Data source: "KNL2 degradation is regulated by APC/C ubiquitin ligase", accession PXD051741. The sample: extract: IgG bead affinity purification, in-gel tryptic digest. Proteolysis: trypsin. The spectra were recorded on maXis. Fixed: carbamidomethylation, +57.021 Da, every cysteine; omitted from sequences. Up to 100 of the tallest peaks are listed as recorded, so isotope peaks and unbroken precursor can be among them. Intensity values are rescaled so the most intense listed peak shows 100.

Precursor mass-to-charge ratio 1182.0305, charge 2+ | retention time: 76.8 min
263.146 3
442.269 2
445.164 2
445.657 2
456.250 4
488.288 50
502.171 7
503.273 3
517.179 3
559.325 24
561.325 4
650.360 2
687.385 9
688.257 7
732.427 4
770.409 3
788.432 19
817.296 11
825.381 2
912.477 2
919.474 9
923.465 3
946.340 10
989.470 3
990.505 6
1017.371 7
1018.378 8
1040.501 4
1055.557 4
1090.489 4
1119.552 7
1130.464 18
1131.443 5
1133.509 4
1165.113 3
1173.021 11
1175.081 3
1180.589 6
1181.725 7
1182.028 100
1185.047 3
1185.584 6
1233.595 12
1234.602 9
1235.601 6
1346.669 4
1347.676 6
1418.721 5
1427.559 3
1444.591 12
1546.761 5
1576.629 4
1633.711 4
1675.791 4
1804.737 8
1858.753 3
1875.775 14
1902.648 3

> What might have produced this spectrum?
DQEEWEEAINEAMTQAPLMK
Match probability: 99%
Alternatives: none

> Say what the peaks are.
y4 (488.288), b4 (502.171), y5 (559.325), y6 (687.385), b5 (688.257), y7 (788.432), b6 (817.296), y8 (919.474), b7 (946.340), y9 (990.505), b8 (1017.371), b8 13C (1018.378), y10 (1119.552), b9 (1130.464), precursor-H2O++ (1173.021), precursor++ (1182.028), y11 (1233.595), y11 13C (1234.602), y11 13C2 (1235.601), y12 (1346.669), y12 13C (1347.676), b12-NH3 (1427.559), b12 (1444.591), y14 (1546.761), y15 (1675.791), b15 (1804.737), b16-NH3 (1858.753), b16 (1875.775)

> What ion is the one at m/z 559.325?
The m/z 559.325 peak is y5, meaning the last 5 residues (APLMK), charge 1+.